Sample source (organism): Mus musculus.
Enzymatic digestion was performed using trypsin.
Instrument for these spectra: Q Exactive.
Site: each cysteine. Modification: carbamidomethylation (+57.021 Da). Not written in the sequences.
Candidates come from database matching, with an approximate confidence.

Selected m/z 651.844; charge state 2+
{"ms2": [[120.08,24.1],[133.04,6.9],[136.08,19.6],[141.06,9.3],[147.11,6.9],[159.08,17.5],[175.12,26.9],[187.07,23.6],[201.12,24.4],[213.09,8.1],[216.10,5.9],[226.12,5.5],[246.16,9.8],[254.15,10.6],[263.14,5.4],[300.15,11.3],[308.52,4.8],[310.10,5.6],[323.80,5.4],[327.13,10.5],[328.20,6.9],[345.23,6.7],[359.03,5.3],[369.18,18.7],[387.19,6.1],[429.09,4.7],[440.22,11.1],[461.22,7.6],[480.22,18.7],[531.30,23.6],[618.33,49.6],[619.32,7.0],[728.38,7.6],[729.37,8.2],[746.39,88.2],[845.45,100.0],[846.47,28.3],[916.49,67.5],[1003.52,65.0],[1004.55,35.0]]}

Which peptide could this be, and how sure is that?
ADLSAVQSWVAR - very high

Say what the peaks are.
175.12 y1 | 246.16 y2 | 345.23 y3 | 531.30 y4 | 618.33 y5 | 746.39 y6 | 845.45 y7 | 916.49 y8 | 1003.52 y9 | 187.07 b2 | 300.15 b3 | 387.19 b4 | 328.20 y3-NH3 | 728.38 y6-H2O | 729.37 y6-NH3 | 369.18 b4-H2O | 440.22 b5-H2O | 159.08 a2 | 201.12 LS internal

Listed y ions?
y1, y2, y3, y4, y5, y6, y7, y8 and y9.

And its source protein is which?
Pentraxin-related protein PTX3 (Ptx3, P48759), residues 161 to 172.

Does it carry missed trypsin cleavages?
No missed cleavages.